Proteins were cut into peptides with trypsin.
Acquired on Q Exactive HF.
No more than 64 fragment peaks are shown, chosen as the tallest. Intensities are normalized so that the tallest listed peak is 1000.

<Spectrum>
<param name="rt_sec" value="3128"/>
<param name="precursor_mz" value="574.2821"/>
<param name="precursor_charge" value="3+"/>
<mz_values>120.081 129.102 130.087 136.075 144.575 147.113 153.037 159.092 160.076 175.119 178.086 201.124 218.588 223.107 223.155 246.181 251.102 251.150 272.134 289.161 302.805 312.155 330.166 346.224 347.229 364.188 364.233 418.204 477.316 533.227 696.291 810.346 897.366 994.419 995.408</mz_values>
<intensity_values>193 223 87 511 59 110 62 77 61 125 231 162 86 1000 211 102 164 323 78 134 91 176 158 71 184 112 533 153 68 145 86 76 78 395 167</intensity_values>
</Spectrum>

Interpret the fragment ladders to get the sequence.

Neutral precursor mass: 1719.824 Da, from m/z 574.2821 at charge 3+.

In the y series, reading runs from the C-terminus and begins at water plus a proton (19.018):
y1 175.119: +156.101 = R
y2 289.161: +114.042 = N
y3 418.204: +129.043 = E
y4 533.227: +115.023 = D
y5 696.291: +163.064 = Y
y6 810.346: +114.055 = N
y7 897.366: +87.020 = S
y8 994.419: +97.053 = P
From the last y ion to the intact peptide (MH+): 726.41 = an unresolved gap

Starting from a proton (1.007), the b series reads from the N-terminus:
b2 251.102: +250.095 = a gap consistent with C + F, or S + Y
b3 364.188: +113.086 = L/I

Joining the ladders at b 364.188 and y 994.419: 363.23 = an unresolved gap

What the steps support is [250.095 Da]L[363.23 Da]PSNYDENR; they leave the rest open. Leu and Ile weigh the same, so both are written L.

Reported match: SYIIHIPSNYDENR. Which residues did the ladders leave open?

250.095 = SY (calculated 250.095)
363.23 = IHI (calculated 363.227)
The whole peptide comes to 1719.822 Da, against 1719.824 measured.

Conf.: 99%
What each peak is: 175.119 y1; 289.161 y2; 418.204 y3; 533.227 y4; 696.291 y5; 810.346 y6; 897.366 y7; 994.419 y8; 251.102 b2; 364.188 b3; 272.134 y2-NH3; 223.107 a2; 223.155 int(IH-CO); 251.150 int(IH); 364.233 int(IIH); 477.316 int(IIHI); 136.075 imm Y